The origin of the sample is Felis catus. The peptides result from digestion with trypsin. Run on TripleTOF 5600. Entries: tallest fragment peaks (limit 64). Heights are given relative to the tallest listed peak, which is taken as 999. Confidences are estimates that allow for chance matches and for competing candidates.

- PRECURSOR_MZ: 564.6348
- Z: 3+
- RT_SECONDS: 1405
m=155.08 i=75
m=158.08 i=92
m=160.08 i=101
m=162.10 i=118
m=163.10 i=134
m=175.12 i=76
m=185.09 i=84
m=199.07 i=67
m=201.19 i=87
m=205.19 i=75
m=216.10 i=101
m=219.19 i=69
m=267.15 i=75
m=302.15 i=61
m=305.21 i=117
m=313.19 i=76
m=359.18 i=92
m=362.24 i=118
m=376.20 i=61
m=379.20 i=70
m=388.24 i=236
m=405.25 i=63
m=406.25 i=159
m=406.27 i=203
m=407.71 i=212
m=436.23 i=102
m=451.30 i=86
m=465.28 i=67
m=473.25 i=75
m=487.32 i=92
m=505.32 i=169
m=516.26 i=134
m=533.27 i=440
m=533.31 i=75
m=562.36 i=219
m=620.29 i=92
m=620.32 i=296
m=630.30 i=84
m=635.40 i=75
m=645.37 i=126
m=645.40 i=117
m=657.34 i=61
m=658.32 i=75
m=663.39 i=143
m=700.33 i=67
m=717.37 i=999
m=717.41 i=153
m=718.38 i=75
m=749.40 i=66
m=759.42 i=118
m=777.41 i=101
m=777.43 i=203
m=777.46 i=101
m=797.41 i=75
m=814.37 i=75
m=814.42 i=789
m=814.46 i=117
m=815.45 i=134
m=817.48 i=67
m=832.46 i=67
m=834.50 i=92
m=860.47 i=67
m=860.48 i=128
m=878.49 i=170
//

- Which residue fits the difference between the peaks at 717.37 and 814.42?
  The residue mass of proline (P) is 97.05, which matches the gap of 97.05.

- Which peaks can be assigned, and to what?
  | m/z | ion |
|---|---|
| 175.12 | y1 +R |
| 379.20 | y3 +FG |
| 436.23 | y4 +G |
| 533.27 | y5 +P |
| 267.15 | y5^2+ |
| 620.32 | y6 +S |
| 717.37 | y7 +P |
| 814.42 | y8 +P |
| 407.71 | y8^2+ |
| 406.27 | b1 +(itraq8)-T |
| 562.36 | b3 +VG |
| 663.39 | b4 +T |
| 777.43 | b5 +N |
| 878.49 | b6 +T |
| 516.26 | y5-NH3 |
| 302.15 | y6-NH3^2+ |
| 797.41 | y8-NH3 |
| 487.32 | b2-H2O |
| 759.42 | b5-H2O |
| 860.48 | b6-H2O |
| 635.40 | a4 |
| 155.08 | PG internal |
| 185.09 | PS internal |
| 216.10 | TN internal |
| 305.21 | cleaved tag |

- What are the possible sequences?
  (itraq8)-TVGTNTPPSPGFGR
Match confidence: very high, 99%

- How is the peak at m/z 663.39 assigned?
  m/z 663.39 is b4: the first 4 residues (TVGT), charge 1+.

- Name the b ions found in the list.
  b1, b3, b4, b5 and b6.

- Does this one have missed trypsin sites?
  No missed cleavages.

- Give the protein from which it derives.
  Tensin 1 (TNS1, A0ABI7Y9K7), residues 1350 to 1363.